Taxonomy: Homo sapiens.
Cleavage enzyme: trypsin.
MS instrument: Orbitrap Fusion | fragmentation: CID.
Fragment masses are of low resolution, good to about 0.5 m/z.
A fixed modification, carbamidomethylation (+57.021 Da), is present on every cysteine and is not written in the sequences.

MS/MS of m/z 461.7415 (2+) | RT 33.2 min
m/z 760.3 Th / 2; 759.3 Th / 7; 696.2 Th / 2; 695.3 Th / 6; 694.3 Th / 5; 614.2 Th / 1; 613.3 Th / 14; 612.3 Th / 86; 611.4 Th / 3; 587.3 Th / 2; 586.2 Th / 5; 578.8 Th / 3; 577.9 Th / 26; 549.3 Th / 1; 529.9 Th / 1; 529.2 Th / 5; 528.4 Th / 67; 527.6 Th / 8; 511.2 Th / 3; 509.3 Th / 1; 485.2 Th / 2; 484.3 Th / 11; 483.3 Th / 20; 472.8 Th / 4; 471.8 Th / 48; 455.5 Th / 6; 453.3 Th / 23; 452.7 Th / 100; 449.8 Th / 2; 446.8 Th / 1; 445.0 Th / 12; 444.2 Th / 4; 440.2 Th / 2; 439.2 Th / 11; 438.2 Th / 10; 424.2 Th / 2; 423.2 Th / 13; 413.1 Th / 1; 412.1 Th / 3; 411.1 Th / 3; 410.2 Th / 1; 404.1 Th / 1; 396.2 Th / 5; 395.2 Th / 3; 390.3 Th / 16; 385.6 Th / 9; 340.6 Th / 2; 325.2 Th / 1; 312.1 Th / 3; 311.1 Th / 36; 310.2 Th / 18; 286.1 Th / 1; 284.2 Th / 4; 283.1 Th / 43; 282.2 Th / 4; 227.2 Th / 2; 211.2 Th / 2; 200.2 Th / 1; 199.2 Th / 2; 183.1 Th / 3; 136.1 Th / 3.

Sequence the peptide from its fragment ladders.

Charge 2+ and m/z 461.7415 put the neutral mass of the precursor at 921.468 Da.

y-ion ladder, read starting at the C-terminus, from H2O plus a proton (19.018):
y ion 325.2: +306.2 = unidentified residues
y ion 396.2: +71.0 = A
y ion 511.2: +115.0 = D
y ion 612.3: +101.1 = T
y ion 759.3: +147.0 = F
Spacing between the final y ion and MH+: 163.2 = Y

b ions read from the N-terminal end; the starting point is a proton (1.007):
b2 311.1: +310.1 = a mass that would fit F + Y, or M(+15.99) + Y
b3 412.1: +101.0 = T

From these steps alone: YFTDA(306.2 Da).

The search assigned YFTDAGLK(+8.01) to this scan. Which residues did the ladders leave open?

- GLK(+8.01): calculated 306.215, observed 306.2
Peptide mass: 921.469 Da (calculated).

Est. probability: 98%
Labelled peaks:
  452.7 precursor-H2O 2+
  612.3 y6
  283.1 a2
  311.1 b2
  613.3 y6 isotope
  759.3 y7
  396.2 y4
  511.2 y5
  412.1 b3
  760.3 y7 isotope
  325.2 y3